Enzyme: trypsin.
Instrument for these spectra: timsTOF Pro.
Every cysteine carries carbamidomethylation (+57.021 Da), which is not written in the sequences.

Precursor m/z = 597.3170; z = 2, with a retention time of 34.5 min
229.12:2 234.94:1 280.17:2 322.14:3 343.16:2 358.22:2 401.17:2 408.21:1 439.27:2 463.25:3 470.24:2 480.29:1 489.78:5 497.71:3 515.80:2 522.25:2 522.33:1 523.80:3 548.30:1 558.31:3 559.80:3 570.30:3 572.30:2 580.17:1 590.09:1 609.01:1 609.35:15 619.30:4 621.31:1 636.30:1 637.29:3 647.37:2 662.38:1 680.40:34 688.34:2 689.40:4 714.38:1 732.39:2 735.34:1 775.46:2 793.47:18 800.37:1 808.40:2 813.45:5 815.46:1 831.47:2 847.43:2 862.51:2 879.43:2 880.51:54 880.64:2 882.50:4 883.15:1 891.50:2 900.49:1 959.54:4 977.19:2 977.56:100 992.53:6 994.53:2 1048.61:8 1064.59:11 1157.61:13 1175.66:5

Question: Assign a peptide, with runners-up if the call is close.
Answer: (ac)-SSPSLASYIVK
How sure: secure
Runners-up: none

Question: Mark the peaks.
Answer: 322.14 [int. ASY], 401.17 [b4+], 463.25 [int. SYIV], 522.33 [y4+], 523.80 [y10-H2O++], 609.35 [y5+], 619.30 [int. PSLASY], 680.40 [y6+], 775.46 [y7-H2O+], 793.47 [y7+], 880.51 [y8+], 977.56 [y9+], 1064.59 [y10+]

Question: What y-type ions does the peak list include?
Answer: y4, y5, y6, y7, y8, y9 and y10.